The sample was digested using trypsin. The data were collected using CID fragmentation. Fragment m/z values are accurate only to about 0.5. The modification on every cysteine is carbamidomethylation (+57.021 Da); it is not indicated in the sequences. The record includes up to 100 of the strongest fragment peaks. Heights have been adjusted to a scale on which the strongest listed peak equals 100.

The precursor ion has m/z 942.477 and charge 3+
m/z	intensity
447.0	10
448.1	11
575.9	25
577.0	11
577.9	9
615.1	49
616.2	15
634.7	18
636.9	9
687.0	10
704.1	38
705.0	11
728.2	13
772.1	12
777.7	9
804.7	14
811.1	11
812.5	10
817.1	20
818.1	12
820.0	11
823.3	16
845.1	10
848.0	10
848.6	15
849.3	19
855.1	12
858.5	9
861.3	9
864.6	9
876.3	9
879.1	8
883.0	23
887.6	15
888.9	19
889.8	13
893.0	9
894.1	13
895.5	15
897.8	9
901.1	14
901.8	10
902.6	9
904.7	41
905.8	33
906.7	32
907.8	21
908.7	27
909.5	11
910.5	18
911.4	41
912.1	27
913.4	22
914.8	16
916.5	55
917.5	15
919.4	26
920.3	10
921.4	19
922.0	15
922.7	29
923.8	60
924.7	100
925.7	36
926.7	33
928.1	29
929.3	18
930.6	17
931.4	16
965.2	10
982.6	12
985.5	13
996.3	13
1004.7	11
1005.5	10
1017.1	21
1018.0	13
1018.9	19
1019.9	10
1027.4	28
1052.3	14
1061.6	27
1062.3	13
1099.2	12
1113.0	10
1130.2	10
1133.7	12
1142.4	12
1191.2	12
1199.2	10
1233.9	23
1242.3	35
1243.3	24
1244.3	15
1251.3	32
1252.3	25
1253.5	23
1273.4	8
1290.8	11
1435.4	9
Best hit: DLISDNNPMVVANAVAALAEIQENSAR [90%]
Elemental formula: C118H197N35O43S; Share of listed intensity explained: 11%; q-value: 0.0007; Neutral mass: 2824.409 Da; Order not shown by the fragments: D1-I3, D5-M9, V10-V15, L18-I21, Q22-R27
Fragment ions:
704.1 → y6
705.0 → y6 isotope
777.7 → b15++
848.6 → b17++
904.7 → y18-H2O++ or b18++
913.4 → y18++
1061.6 → b21++
1199.2 → y23++
1242.3 → y24++